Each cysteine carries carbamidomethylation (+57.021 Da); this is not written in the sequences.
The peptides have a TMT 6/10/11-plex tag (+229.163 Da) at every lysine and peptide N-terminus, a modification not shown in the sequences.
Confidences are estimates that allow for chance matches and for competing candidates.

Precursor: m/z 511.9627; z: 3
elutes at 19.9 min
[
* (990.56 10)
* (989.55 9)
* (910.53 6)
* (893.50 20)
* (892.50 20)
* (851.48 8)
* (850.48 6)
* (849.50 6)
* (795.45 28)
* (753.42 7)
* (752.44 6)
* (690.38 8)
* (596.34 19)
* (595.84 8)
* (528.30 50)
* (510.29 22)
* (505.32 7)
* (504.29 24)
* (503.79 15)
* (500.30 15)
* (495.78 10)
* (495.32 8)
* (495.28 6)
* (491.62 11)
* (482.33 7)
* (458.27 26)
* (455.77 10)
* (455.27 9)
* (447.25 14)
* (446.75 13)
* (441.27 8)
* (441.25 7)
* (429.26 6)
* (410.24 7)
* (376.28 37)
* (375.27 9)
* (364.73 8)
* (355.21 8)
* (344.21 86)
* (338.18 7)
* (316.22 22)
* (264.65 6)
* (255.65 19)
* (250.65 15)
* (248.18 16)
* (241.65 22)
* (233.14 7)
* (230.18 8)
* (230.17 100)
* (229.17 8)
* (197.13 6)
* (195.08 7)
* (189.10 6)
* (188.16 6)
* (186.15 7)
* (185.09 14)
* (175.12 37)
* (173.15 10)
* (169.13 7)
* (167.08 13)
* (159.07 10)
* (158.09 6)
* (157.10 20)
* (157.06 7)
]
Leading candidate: NPSPPPTRPVSR - very strong, 99%
Modifications: only the fixed ones | Formula: C64[13C]4H113N20[15N]O19 | Bond coverage: 6 of 11 | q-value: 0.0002 | Measured neutral mass: 1532.866 Da | Order not fixed by the main ion series: P5-R8, P9-S11
Matched peaks: y1 = 175.12 | y4 = 458.27 | y8^2 = 455.27 | y9^2 = 503.79 | y11^2 = 595.84 | b1 = 344.21 | b2 = 441.27 | b3 = 528.30 | y1-NH3 = 158.09 | y4-NH3 = 441.25 | y7-NH3 = 795.45 | y8-NH3 = 892.50 | y8-NH3^2 = 446.75 | y9-NH3 = 989.55 | y9-NH3^2 = 495.28 | b3-H2O = 510.29 | a1 = 316.22 | a3 = 500.30 | internal-PTR = 355.21 | tag ion = 230.17 | y8-NH3^2 13C = 447.25 | y8^2 13C = 455.77 | y8-NH3 13C = 893.50 | y9-NH3 13C = 990.56

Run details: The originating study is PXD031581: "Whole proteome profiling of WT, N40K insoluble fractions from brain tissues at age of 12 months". The sample was taken from Mus musculus. Experimental condition: run type: fraction series; material: hippocampus; time: 12 months of age; extract: RIPA-insoluble fraction (8 M urea, 2% SDS); tmt mix: wild type and N40K transgenic; fraction: 30. Digestion of the proteins employed trypsin. The instrument was Q Exactive HF, and the fragmentation method was HCD.